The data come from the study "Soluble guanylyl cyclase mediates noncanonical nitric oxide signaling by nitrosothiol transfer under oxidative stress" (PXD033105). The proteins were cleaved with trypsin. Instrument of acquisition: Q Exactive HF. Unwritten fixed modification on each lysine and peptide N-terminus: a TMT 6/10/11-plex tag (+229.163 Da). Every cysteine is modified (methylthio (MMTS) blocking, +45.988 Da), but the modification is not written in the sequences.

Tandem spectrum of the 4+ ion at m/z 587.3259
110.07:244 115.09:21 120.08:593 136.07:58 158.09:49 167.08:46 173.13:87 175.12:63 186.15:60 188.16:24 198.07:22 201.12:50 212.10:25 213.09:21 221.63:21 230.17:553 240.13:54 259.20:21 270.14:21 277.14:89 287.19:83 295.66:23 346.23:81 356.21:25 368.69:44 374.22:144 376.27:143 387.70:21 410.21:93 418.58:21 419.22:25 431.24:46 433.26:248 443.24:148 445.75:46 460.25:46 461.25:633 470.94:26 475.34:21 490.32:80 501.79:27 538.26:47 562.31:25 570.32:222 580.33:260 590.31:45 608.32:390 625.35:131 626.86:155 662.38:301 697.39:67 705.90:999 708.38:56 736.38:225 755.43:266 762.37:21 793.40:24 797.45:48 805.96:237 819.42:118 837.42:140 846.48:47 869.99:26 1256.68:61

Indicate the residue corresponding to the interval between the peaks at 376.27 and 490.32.
Measured gap 114.05 versus residue mass 114.04: a match to asparagine (N).

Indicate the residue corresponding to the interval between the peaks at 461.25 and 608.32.
Taking the difference yields 147.07, in agreement with phenylalanine (F), residue mass 147.07.

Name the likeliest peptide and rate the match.
GSSFQTVSALHRENLNK [almost certain]

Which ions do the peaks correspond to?
* 376.27 = y1
* 490.32 = y2
* 846.48 = y5
* 501.79 = y6++
* 570.32 = y7++
* 626.86 = y8++
* 662.38 = y9++
* 705.90 = y10++
* 470.94 = y10+++
* 755.43 = y11++
* 805.96 = y12++
* 869.99 = y13++
* 580.33 = y13+++
* 287.19 = b1
* 374.22 = b2
* 461.25 = b3
* 608.32 = b4
* 736.38 = b5
* 837.42 = b6
* 697.39 = y10-NH3++
* 797.45 = y12-NH3++
* 356.21 = b2-H2O
* 443.24 = b3-H2O
* 590.31 = b4-H2O
* 819.42 = b6-H2O
* 259.20 = a1
* 346.23 = a2
* 433.26 = a3
* 708.38 = a5
* 173.13 = internal TV-CO
* 201.12 = internal TV
* 110.07 = H immonium
* 120.08 = F immonium
* 230.17 = tag ion

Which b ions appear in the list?
b1, b2, b3, b4, b5 and b6.

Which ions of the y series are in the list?
y1, y2, y5, y6, y7, y8, y9, y10, y11, y12 and y13.

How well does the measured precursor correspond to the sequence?
The error is -4.8 ppm relative to the theoretical m/z of 587.3287.

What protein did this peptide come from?
Myosin-6 (Myh6, Q02566, Mus musculus), residues 643 to 659 (other genes whose proteins hold it: 4).